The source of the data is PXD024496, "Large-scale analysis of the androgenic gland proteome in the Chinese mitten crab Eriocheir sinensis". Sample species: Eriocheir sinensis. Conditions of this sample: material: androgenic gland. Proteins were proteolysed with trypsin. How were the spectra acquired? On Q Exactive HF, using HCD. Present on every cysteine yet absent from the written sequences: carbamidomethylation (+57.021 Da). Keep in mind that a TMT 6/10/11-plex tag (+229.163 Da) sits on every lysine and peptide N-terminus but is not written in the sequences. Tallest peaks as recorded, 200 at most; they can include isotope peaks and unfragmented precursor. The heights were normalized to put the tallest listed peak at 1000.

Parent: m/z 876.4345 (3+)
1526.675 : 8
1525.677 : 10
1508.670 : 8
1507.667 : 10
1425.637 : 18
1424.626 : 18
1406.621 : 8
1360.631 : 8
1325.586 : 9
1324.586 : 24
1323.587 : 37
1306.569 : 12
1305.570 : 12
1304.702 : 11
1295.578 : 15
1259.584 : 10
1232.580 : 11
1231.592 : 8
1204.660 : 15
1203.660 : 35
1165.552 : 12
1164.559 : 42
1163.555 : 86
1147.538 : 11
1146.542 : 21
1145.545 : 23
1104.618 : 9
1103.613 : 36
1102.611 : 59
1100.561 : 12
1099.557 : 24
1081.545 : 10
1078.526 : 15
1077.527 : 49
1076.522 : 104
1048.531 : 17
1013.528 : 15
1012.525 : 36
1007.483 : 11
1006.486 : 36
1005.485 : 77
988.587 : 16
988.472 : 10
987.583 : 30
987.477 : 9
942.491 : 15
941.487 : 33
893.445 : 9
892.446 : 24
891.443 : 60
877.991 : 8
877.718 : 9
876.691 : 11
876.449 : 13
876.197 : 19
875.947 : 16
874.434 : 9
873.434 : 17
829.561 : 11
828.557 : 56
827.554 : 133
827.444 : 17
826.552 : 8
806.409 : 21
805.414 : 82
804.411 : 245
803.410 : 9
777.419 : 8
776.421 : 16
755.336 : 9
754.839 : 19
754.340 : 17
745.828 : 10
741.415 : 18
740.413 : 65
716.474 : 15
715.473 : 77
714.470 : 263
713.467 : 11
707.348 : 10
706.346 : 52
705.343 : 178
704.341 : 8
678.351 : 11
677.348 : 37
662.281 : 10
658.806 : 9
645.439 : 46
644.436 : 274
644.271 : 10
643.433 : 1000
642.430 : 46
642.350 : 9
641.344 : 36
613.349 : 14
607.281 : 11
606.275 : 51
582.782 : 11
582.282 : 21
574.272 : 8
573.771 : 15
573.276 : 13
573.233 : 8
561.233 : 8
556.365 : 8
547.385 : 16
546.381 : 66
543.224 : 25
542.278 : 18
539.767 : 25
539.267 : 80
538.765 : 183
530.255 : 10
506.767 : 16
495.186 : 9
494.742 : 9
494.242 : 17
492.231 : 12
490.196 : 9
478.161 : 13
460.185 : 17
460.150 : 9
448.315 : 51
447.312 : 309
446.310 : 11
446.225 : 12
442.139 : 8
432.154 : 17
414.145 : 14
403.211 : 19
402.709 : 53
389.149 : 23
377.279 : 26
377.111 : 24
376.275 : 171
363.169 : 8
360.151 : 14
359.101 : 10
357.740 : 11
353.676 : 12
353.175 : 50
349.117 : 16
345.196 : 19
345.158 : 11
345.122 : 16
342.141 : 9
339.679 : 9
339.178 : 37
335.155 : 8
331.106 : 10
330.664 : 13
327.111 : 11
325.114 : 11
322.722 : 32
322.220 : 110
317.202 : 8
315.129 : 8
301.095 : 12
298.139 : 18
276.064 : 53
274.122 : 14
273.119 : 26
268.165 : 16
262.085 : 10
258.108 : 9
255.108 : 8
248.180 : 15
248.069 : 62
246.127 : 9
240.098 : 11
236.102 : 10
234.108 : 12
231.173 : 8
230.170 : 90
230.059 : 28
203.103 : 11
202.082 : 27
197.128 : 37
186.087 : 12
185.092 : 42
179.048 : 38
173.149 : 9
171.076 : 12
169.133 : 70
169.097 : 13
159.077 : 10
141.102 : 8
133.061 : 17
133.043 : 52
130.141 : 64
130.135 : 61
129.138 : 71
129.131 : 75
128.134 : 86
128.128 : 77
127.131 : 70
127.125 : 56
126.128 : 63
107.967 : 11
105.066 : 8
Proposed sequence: DM[Oxidation]NVVSNASCTTN[Deamidated]CLAPVAK
How sure: 0.90
Modifications: oxidation on M2 and deamidation on N13
Mass error: +0.4 ppm
Bond coverage: 19 of 19
Protein match: Glyceraldehyde-3-phosphate dehydrogenase (D7RF64)
Location: 140-159
Observed mass: 2626.282 Da
Stretches of unproven order: none
Peak labels:
reporter: 126.128
reporter: 127.125
reporter: 127.131
reporter: 128.128
reporter: 128.134
reporter: 129.131
reporter: 129.138
reporter: 130.135
reporter: 130.141
imm(C(cam)): 133.043
AP-CO internal: 141.102
AS internal: 159.077
AP internal: 169.097
PV-CO internal: 169.133
TT-H2O internal: 185.092
NA internal: 186.087
PV internal: 197.128
SN internal: 202.082
TT internal: 203.103
SC-H2O internal: 230.059
whole tag: 230.170
whole tag 13C: 231.173
CL-CO internal: 246.127
SC internal: 248.069
SNA-H2O internal: 255.108
M[Oxidation]N internal: 262.085
APV internal: 268.165
SNA internal: 273.119
CL internal: 274.122
N[Deamidated]C internal: 276.064
a1+: 317.202
y4++: 322.220
y4++ 13C: 322.722
SCT-H2O internal: 331.106
CLA internal: 345.158
b1+: 345.196
SCT internal: 349.117
y5++: 357.740
TN[Deamidated]C-H2O internal: 359.101
SNAS internal: 360.151
y1+: 376.275
TN[Deamidated]C internal: 377.111
y1+ 13C: 377.279
N[Deamidated]CL internal: 389.149
y2+: 447.312
y2+ 13C: 448.315
N[Deamidated]CLA internal: 460.185
CTTN[Deamidated] internal: 478.161
TN[Deamidated]CL internal: 490.196
b2+: 492.231
b3-CH4SO+: 542.278
y3+: 546.381
y3+ 13C: 547.385
b3+: 606.275
b3+ 13C: 607.281
b4-CH4SO+: 641.344
b4-CH4SO+ 13C: 642.350
y4+: 643.433
y4+ 13C: 644.436
y4+ 13C2: 645.439
a4+: 677.348
a4+ 13C: 678.351
b4+: 705.343
b4+ 13C: 706.346
b4+ 13C2: 707.348
y5+: 714.470
y5+ 13C: 715.473
y5+ 13C2: 716.474
b5-CH4SO+: 740.413
b5-CH4SO+ 13C: 741.415
a5+: 776.421
a5+ 13C: 777.419
b5+: 804.411
b5+ 13C: 805.414
b6-CH4SO+: 827.444
y6+: 827.554
y6+ 13C: 828.557
y6+ 13C2: 829.561
b6-H2O+: 873.434
b6-H2O+ 13C: 874.434
b6+: 891.443
b6+ 13C: 892.446
b6+ 13C2: 893.445
b7-CH4SO+: 941.487
b7-CH4SO+ 13C: 942.491
b7-H2O+: 987.477
y7+: 987.583
b7-H2O+ 13C: 988.472
y7+ 13C: 988.587
b7+: 1005.485
b7+ 13C: 1006.486
b7+ 13C2: 1007.483
b8-CH4SO+: 1012.525
b8-CH4SO+ 13C: 1013.528
a8+: 1048.531
b8+: 1076.522
b8+ 13C: 1077.527
b8+ 13C2: 1078.526
b9-CH4SO+: 1099.557
b9-CH4SO+ 13C: 1100.561
y8+: 1102.611
y8+ 13C: 1103.613
y8+ 13C2: 1104.618
b9-H2O+: 1145.545
b9-H2O+ 13C: 1146.542
b9-H2O+ 13C2: 1147.538
b9+: 1163.555
b9+ 13C: 1164.559
y9+: 1203.660
y9+ 13C: 1204.660
b10-CH4SO+: 1259.584
y10+: 1304.702
b10-H2O+: 1305.570
b10-H2O+ 13C: 1306.569
b10+: 1323.587
b10+ 13C: 1324.586
b10+ 13C2: 1325.586
b11-CH4SO+: 1360.631
b11-H2O+: 1406.621
b11+: 1424.626
b11+ 13C: 1425.637
b12-H2O+: 1507.667
b12-H2O+ 13C: 1508.670
b12+: 1525.677
b12+ 13C: 1526.675